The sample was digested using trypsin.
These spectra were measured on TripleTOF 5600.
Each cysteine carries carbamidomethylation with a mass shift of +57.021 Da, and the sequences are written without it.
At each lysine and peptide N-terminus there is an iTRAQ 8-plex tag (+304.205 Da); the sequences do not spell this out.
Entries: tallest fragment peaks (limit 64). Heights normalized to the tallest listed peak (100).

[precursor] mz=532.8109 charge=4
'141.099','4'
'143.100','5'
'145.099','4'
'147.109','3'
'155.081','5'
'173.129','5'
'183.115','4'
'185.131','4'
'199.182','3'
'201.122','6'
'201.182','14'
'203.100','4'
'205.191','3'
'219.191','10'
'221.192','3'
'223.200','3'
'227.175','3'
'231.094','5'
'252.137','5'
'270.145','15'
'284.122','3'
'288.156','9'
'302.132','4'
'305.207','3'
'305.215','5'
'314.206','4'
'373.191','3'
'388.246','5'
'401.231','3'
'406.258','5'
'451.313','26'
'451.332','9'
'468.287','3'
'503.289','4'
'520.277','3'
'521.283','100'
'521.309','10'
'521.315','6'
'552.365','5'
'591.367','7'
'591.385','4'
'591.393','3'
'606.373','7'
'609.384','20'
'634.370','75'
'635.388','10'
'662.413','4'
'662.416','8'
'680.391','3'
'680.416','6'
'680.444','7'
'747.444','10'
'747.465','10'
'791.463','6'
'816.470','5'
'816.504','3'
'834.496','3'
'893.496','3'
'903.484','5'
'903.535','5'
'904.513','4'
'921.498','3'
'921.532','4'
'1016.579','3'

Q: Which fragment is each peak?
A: y1 +K (451.313), y2 +T (552.365), y3 +G (609.384), y4 +A (680.416), b1 +T (406.258), b2 +D (521.283), b3 +L (634.370), b4 +I (747.465), b5 +S (834.496), b6 +S (921.532), y3-H2O (591.385), y4-H2O (662.413), y5-H2O (791.463), y6-NH3 (893.496), b5-H2O (816.470), b7-H2O (1016.579), a3 (606.373), internal IS-CO (173.129), internal LI-CO (199.182), internal IS (201.122), internal LI (227.175), internal ISS-H2O (270.145), internal ATE-H2O (284.122), internal ISS (288.156), internal ATE (302.132), internal LIS (314.206)

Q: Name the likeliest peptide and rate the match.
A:
1. TDLISSLLATEAGTK (confident)